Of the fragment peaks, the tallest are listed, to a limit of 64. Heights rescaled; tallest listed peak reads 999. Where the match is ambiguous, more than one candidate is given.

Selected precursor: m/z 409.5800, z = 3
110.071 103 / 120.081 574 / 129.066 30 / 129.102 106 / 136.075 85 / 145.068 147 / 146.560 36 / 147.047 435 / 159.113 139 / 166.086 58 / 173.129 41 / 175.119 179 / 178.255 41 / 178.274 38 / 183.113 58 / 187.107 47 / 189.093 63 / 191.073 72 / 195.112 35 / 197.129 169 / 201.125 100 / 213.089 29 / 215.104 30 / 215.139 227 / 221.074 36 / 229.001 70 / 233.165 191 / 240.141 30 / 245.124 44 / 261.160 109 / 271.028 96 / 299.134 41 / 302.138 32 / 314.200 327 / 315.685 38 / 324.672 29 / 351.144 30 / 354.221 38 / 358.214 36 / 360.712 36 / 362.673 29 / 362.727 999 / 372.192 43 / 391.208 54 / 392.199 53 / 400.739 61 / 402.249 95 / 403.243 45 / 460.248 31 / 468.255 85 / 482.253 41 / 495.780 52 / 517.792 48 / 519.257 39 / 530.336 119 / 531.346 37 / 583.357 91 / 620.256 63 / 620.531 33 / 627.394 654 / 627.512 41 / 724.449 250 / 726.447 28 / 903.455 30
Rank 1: ELFIPPKINR
Probability correct: 0.99
Mods: none
Monoisotopic mass: 1225.7183 Da
Precursor mass error: -0.1 ppm
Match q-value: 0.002
Protein match: Elongator complex protein 1 (ELP1, O95163)
Protein's organism: Homo sapiens
Order not fixed by the main ion series: E1-I4, I8-N9
Assigned peaks: 120.081: F immonium, 175.119: y_1, 195.112: int(PP), 215.139: a_2, 233.165: int(LF-CO), 261.160: int(LF), 314.200: y_5^2, 358.214: int(FIP), 362.727: y_6^2, 372.192: b_3-H2O, 402.249: y_3, 530.336: y_4, 627.394: y_5, 724.449: y_6

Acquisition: The sample analysed here came from Homo sapiens. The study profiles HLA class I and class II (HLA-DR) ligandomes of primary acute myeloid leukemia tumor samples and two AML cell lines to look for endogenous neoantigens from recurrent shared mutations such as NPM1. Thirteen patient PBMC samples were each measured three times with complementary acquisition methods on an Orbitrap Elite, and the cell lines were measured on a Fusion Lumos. Sample details: clinical group: acute myeloid leukemia; extract: HLA-bound peptides (immunoprecipitation). No enzymatic digestion preceded the measurement of these peptides. Which fragmentation method? HCD.